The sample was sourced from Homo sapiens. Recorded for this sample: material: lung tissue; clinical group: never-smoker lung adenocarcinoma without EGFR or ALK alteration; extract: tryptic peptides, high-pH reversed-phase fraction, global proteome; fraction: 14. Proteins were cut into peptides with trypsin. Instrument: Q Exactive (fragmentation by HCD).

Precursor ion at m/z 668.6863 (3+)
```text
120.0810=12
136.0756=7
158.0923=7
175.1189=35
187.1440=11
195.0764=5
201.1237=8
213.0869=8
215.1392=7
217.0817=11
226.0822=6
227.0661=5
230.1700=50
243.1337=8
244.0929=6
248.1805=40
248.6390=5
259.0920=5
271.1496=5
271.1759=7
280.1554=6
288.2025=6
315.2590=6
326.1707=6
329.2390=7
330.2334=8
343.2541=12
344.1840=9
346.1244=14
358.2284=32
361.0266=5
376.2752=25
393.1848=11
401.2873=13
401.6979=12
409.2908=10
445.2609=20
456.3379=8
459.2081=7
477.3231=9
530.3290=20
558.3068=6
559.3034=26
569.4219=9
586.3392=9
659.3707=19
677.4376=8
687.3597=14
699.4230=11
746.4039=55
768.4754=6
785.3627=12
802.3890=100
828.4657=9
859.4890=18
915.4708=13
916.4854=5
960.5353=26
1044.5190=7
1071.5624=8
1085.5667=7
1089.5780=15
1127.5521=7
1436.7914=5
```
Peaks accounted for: y1-NH3 = 158.0923; y1 = 175.1189; TL-CO internal = 187.1440; LS internal = 201.1237; TL internal = 215.1392; SE internal = 217.0817; cleaved tag = 230.1700; LE internal = 243.1337; QD internal = 244.0929; EE internal = 259.0920; y2-NH3 = 271.1759; y2 = 288.2025; LET-H2O internal = 326.1707; a1 = 330.2334; LET internal = 344.1840; SEE internal = 346.1244; b1 = 358.2284; y3 = 401.2873; b2 = 445.2609; DLET internal = 459.2081; y4 = 530.3290; b3 = 559.3034; y5 = 659.3707; b4 = 687.3597; y6 = 746.4039; b5-NH3 = 785.3627; b5 = 802.3890; y7 = 859.4890; b6 = 915.4708; y8 = 960.5353; b7 = 1044.5190; y9-H2O = 1071.5624; y9 = 1089.5780; b8-H2O = 1127.5521
Candidate sequences:
1. [TMT6plex]-QSNQDLETLSEELIR, probability 99%
Mods: a TMT 6/10/11-plex tag on the N-terminus; Elemental formula: C81[13C]4H143N22[15N]O32; Calculated mass: 2003.0374 Da; Bonds covered: 14 of 14; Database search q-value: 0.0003; Organism: Homo sapiens; Neutral mass: 2003.037 Da; Order not fixed by the main ion series: none